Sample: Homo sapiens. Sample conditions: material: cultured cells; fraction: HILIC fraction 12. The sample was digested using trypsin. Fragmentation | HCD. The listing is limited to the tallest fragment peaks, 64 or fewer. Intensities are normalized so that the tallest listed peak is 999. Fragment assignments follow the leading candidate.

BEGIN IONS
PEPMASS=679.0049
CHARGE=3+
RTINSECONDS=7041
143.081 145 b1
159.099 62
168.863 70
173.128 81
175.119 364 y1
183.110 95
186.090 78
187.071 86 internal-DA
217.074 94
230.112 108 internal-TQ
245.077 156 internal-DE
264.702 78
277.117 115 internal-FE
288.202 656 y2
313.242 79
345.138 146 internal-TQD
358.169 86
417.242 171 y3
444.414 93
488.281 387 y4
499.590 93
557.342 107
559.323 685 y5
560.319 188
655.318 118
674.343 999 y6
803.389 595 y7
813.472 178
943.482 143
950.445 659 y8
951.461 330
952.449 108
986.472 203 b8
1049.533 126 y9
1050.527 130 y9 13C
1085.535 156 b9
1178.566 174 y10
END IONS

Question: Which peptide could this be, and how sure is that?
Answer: [+43.0058]-VTQDELKEVFEDAAEIR [firm, 99%]

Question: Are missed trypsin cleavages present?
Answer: 1 left uncut: after K7.